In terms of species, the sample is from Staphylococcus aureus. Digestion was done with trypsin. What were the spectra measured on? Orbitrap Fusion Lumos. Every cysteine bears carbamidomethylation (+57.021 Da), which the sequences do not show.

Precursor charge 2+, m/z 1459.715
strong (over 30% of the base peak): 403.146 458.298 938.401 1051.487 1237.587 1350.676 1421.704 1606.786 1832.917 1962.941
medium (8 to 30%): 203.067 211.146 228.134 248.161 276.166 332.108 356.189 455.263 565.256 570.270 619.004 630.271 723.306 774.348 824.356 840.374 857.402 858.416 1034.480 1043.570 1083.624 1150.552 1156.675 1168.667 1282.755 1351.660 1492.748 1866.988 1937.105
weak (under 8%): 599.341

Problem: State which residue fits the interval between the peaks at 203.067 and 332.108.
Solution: For a gap of 129.041, the match is glutamate (E), with residue mass 129.043.

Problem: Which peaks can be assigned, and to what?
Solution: 276.166 is y2 | 723.306 is y6 | 824.356 is y7 | 938.401 is y8 | 1051.487 is y9 | 1150.552 is y10 | 1237.587 is y11 | 1350.676 is y12 | 1421.704 is y13 | 1492.748 is y14 | 1606.786 is y15 | 1962.941 is y19 | 203.067 is b2 | 332.108 is b3 | 403.146 is b4 | 630.271 is b6 | 857.402 is b8 | 840.374 is b8-NH3 | 228.134 is int VQ | 455.263 is int VQNL

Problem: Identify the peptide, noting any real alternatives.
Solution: SDEAVQNLVEGGLNAALSVINTGTCETR
Estimated probability: 0.99

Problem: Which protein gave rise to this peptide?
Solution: D-lactate dehydrogenase (ldhD, P72357), residues 301 to 328 (not unique: other genes encoding it, 3).

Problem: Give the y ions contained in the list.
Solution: y2, y6, y7, y8, y9, y10, y11, y12, y13, y14, y15 and y19.

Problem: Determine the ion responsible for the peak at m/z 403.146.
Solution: The ion b4 accounts for m/z 403.146: the first 4 residues (SDEA), charge 1+.